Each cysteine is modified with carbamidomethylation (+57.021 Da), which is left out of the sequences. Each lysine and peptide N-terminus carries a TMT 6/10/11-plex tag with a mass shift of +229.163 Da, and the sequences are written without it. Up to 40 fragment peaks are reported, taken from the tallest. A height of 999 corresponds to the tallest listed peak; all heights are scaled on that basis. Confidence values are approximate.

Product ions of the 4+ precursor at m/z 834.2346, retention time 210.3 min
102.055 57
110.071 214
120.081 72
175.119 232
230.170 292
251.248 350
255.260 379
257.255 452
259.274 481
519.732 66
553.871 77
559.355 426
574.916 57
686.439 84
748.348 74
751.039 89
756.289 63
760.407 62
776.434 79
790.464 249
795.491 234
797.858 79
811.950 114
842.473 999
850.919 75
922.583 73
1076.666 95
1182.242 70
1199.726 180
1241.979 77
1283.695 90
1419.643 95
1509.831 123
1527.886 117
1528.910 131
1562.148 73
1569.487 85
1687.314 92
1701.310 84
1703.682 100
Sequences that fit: {"LELARPALEEAEAALNTIKPADIATVR": "high, 90%"}
PTMs: only the fixed ones | Share of listed intensity explained: 43% | From protein: Dynein heavy chain, axonemal (MGAL_10B002493, A0A8B6FN07) | Location: 2625-2651 | Neutral mass: 3332.909 Da
Fragment matches: 102.055 imm E, 175.119 y1, 230.170 intact tag, 559.355 y5, 686.439 internal NTIK, 776.434 b12++, 795.491 b5-NH3, 811.950 b13++, 842.473 y8, 1076.666 b8-NH3, 1199.726 y9, 1527.886 y12

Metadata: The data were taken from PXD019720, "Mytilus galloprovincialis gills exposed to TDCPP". The sample originates from Mytilus galloprovincialis. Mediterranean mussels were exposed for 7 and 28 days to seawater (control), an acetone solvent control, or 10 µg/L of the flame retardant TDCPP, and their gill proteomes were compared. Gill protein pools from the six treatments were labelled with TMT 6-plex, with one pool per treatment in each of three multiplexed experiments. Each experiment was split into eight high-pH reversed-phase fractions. The sample: run type: fraction series; material: gills; mixed conditions: control, solvent control (acetone) and TDCPP 10 µg/L at 7 and 28 days; extract: high pH reversed-phase peptide fraction; fraction: fraction 7. Proteolysis was carried out with trypsin. Recorded on LTQ Orbitrap Elite.